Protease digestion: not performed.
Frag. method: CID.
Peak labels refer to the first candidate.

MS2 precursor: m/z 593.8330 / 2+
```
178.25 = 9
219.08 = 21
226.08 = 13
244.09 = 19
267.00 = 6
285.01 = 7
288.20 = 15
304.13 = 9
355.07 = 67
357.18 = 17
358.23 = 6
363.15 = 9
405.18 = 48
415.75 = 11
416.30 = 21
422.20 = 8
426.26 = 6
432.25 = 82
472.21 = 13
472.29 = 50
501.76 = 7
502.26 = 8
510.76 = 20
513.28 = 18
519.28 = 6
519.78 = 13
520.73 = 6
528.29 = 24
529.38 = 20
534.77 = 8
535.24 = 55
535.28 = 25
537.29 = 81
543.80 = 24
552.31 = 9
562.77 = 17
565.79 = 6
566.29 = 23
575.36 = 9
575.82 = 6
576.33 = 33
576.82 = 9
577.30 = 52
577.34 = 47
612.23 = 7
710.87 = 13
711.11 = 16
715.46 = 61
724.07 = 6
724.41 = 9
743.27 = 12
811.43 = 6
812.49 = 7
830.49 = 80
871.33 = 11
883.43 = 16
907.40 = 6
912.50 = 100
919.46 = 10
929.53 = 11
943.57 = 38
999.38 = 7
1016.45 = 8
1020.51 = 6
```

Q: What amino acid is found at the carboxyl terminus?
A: L/I (leucine or isoleucine).

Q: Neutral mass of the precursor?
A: Evaluating 2 × (m/z − 1.00728) gives 1185.651 Da.

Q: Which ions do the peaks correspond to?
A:
| m/z | ion |
|---|---|
| 226.08 | b(2)-H2O |
| 244.09 | b(2) |
| 288.20 | y(2) |
| 357.18 | b(3) |
| 358.23 | y(5)^2+ |
| 415.75 | y(6)^2+ |
| 416.30 | y(3) |
| 472.21 | b(4) |
| 472.29 | y(7)^2+ |
| 519.28 | b(8)-H2O^2+ |
| 519.78 | b(8)-NH3^2+ |
| 528.29 | b(8)^2+ |
| 529.38 | y(4) |
| 715.46 | y(5) |
| 812.49 | y(6)-H2O |
| 830.49 | y(6) |
| 943.57 | y(7) |

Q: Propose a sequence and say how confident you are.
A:
1. NEIDWLKRI (confidence 99%)

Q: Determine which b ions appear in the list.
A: b2, b3, b4 and b8.

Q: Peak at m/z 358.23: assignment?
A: m/z 358.23 is assigned as y(5)^2+, that is, the last 5 residues (WLKRI), charge 2+.

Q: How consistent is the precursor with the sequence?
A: The m/z calculates to 593.8326, so the error is +0.7 ppm.